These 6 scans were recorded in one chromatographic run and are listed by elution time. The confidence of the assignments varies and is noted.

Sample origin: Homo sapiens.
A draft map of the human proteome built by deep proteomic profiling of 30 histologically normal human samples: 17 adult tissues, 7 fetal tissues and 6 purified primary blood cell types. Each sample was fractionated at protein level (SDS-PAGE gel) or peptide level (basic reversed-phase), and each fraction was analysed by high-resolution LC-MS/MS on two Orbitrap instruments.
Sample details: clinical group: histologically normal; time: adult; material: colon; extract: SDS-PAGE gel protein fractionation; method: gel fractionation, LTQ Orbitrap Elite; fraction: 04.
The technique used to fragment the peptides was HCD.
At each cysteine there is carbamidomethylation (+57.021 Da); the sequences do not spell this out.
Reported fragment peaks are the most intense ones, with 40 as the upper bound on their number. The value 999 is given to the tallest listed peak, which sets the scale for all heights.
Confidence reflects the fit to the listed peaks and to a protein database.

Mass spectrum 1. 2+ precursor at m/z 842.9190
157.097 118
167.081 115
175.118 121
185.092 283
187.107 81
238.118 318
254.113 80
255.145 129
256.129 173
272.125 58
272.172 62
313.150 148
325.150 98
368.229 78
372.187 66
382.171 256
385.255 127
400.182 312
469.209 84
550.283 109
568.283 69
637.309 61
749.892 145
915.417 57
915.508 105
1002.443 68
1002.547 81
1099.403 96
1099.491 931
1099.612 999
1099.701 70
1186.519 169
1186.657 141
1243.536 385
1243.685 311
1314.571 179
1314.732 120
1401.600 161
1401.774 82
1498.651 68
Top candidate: VSPSAGSPSAPGSSMPIR
How sure: tentative, 60%
Explained peaks:
175.118: y1
187.107: b2
368.229: y3-NH3
385.255: y3
550.283: y11++
568.283: b7-H2O

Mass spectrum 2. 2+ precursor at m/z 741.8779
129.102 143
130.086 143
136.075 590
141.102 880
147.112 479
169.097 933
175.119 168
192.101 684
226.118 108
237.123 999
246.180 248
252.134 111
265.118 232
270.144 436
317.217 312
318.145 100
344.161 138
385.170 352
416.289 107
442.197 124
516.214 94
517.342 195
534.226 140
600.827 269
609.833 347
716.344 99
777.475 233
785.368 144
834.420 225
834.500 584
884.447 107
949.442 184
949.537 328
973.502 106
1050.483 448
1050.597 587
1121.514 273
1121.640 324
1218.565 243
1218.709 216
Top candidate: YTPATDGPYTVAVK
How sure: good, 90%
Calculated monoisotopic mass: 1481.7402 Da | Explained intensity: 35% | Taxon: Homo sapiens
Explained peaks:
129.102: y1-H2O
130.086: y1-NH3
136.075: imm. Y
147.112: y1
237.123: a2
246.180: y2
252.134: int TPA-H2O
265.118: b2
270.144: int TPA
317.217: y3
318.145: int GPY
344.161: b3-H2O
385.170: int PATD
416.289: y4

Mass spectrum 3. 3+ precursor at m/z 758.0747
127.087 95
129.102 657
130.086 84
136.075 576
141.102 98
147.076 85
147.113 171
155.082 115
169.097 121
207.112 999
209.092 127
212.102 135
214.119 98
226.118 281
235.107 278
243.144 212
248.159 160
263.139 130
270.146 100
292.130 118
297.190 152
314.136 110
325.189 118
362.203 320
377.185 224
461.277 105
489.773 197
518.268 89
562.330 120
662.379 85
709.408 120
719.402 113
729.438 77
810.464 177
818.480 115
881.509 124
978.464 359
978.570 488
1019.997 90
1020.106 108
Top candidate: AYGPGLTHGVVNKPATFTVNTK
How sure: good, 90%
Calculated monoisotopic mass: 2271.2012 Da | Explained intensity: 54% | Taxon: Homo sapiens
Explained peaks:
129.102: y1-H2O
130.086: y1-NH3
136.075: imm. Y
147.113: y1
207.112: a2
212.102: int GPG
235.107: b2
248.159: y2
270.146: int PAT
292.130: b3
297.190: int KPA
325.189: int GPGL
362.203: y3
461.277: y4
489.773: y9++
562.330: y5

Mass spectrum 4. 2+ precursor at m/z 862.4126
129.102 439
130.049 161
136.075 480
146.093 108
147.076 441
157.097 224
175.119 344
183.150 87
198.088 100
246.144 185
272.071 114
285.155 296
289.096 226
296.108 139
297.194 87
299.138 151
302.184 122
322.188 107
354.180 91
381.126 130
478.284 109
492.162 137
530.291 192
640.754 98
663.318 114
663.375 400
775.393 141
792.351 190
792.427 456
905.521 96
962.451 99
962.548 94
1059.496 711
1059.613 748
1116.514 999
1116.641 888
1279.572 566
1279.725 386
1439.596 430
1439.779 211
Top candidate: GVQCYGPGIEGQGVFR
How sure: good, 90%
Calculated monoisotopic mass: 1722.8148 Da | Explained intensity: 20% | Taxon: Homo sapiens
Explained peaks:
129.102: a2
136.075: imm. Y
157.097: b2
175.119: y1
285.155: b3
322.188: y2
478.284: y4
530.291: y10++

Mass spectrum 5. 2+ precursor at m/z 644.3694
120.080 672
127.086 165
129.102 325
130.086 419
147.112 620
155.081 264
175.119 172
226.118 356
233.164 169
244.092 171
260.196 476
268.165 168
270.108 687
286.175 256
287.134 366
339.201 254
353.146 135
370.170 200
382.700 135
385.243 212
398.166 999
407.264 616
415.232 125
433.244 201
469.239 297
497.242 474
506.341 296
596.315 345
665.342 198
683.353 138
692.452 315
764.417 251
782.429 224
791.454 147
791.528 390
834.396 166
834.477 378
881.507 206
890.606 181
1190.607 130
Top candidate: PGDQVVSVVFIK
How sure: firm, 99%
Calculated monoisotopic mass: 1286.7234 Da | Explained intensity: 52% | Taxon: Homo sapiens
Explained peaks:
120.080: imm. F
127.086: a2
129.102: y1-H2O
130.086: y1-NH3
147.112: y1
155.081: b2
244.092: int DQ
260.196: y2
268.165: int VVS-H2O
270.108: b3
286.175: int VVS
370.170: a4
385.243: int VVSV
398.166: b4
407.264: y3
433.244: int SVVF

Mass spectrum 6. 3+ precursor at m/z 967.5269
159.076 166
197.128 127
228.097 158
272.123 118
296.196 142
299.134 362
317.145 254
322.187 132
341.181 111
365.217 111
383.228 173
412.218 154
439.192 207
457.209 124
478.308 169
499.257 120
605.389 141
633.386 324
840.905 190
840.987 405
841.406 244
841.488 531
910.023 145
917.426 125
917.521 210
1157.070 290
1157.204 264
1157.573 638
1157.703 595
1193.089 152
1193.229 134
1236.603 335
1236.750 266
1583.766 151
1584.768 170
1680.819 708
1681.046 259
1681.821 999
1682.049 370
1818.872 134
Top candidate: ASGTLSAPVVSIHPPQLTVQPGQLAEFR
How sure: tentative, 60%
Explained peaks:
159.076: b2
299.134: b4-H2O
317.145: b4
322.187: y2
412.218: b5-H2O
499.257: b6-H2O